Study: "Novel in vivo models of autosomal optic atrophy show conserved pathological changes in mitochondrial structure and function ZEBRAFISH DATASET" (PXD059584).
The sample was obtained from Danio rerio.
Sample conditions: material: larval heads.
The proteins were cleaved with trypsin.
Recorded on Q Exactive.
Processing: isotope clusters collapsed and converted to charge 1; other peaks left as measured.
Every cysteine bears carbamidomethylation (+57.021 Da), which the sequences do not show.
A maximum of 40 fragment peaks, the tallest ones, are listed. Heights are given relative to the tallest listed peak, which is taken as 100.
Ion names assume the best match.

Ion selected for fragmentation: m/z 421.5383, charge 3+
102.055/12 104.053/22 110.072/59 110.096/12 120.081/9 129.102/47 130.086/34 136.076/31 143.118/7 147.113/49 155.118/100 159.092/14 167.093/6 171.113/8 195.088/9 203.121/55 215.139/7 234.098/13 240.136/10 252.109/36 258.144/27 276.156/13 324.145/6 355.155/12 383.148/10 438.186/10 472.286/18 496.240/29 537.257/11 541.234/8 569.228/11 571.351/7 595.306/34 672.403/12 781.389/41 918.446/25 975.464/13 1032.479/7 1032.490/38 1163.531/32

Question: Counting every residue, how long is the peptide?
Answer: The peptide is 11 residues long.

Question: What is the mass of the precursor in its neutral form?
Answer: The m/z less the proton mass (1.00728), all multiplied by 3, is 1261.593 Da.

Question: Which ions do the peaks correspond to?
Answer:
147.113	y1
276.156	y2
496.240	y4
595.306	y5
781.389	y6
918.446	y7
975.464	y8
1032.490	y9
1163.531	y10
129.102	y1-18
130.086	y1-17
258.144	y2-18
203.121	a2
167.093	GH-28 internal
195.088	GH internal
252.109	GGH internal
324.145	HW internal
383.148	MGGH internal
438.186	GGHW internal
102.055	imm. E
104.053	imm. M
110.072	imm. H
136.076	imm. Y
159.092	imm. W

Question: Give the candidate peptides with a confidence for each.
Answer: VMGGHWVGYEK
Match probability: 0.99

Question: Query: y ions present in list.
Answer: y1, y2, y4, y5, y6, y7, y8, y9 and y10.

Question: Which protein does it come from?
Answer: Crystallin, gamma MX,-like 2 (crygmxl2, Q4VBU2), residues 38 to 48.

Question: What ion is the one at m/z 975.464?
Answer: m/z 975.464 is due to y8, that is, the last 8 residues (GHWVGYEK), charge 1+.

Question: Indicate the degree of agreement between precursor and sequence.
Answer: Referenced to the computed m/z of 421.5377, the error is +1.3 ppm.